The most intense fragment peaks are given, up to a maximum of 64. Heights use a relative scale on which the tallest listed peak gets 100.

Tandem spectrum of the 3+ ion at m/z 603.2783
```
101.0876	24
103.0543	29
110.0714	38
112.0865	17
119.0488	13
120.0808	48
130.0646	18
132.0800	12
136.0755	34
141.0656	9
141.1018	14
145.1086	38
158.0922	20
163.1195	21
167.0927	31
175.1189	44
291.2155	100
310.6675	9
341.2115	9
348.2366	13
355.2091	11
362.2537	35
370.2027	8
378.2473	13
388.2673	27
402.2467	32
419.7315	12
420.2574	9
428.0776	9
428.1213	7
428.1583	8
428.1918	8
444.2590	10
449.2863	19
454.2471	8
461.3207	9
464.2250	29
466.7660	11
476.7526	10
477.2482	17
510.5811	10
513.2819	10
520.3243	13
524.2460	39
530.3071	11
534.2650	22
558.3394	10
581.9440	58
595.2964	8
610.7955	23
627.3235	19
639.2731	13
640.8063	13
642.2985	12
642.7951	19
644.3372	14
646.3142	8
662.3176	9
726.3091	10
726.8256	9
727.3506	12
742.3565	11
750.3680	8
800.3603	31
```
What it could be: {"(+144.10)-FGDRFPAM(+15.99)SDAYDR": "high"}
Mods: an iTRAQ 4-plex tag on the N-terminus and oxidation on M8 | Precursor mass error: +0.7 ppm | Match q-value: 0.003 | Organism: Homo sapiens | Residues the ladder does not order: F1-D3, F5-M8, A11-D13
Identified fragments: 175.12 y1 | 524.25 y4 | 639.27 y5 | 726.31 y6 | 464.23 b3 | 310.67 b4^2 | 642.80 b10^2 | 158.09 y1-NH3 | 750.37 b5-NH3 | 581.94 precursor-CH4SO^3 | 112.09 immonium R-NH3 | 120.08 immonium F | 136.08 immonium Y | 145.11 tag ion

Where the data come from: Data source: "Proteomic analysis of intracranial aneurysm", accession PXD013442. Organism(s): Homo sapiens. Conditions of this sample: material: brain vessel tissue; groups in itraq mix: control and three intracranial aneurysm subgroups (pooled). Cleaved with trypsin. Spectra were acquired by HCD fragmentation; the instrument was LTQ Orbitrap.